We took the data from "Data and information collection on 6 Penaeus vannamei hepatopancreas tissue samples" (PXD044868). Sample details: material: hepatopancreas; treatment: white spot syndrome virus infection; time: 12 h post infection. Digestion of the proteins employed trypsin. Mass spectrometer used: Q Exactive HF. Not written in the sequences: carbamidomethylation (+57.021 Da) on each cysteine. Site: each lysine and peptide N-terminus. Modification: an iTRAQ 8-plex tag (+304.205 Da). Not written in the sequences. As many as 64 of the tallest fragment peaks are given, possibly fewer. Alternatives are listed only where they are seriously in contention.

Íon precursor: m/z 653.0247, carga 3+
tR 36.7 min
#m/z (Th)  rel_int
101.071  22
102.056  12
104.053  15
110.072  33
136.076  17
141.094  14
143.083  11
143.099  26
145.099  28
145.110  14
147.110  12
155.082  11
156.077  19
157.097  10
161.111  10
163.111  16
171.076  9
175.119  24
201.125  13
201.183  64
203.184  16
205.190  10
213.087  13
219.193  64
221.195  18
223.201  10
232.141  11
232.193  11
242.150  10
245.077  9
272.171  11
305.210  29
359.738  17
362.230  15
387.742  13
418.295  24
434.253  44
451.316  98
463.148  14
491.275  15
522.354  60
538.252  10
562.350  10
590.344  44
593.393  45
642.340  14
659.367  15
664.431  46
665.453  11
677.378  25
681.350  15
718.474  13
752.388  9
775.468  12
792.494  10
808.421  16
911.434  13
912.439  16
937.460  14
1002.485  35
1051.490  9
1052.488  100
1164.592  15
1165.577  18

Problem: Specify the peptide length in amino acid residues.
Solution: Residues: 13.

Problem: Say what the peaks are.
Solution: 451.316 y1 +K, 522.354 y2 +A, 593.393 y3 +A, 664.431 y4 +A, 792.494 y5 +Q, 434.253 b1 +E, 491.275 b2 +G, 590.344 b3 +V, 677.378 b4 +S, 808.421 b5 +M, 937.460 b6 +E, 1052.488 b7 +D, 1165.577 b8 +I, 775.468 y5-NH3, 659.367 b4-H2O, 562.350 a3, 143.083 int. AA, 157.097 int. GV, 242.150 int. IQ, 245.077 int. ED, 463.148 int. SMED, 101.071 imm(Q), 102.056 imm(E), 104.053 imm(M), 305.210 intact tag

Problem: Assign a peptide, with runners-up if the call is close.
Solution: EGVSMEDIQAAAK
ID confidence: firm, 99%
Runners-up: nothing close

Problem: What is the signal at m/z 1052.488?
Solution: You are looking at b7 at m/z 1052.488, which corresponds to the first 7 residues (EGVSMED), charge 1+.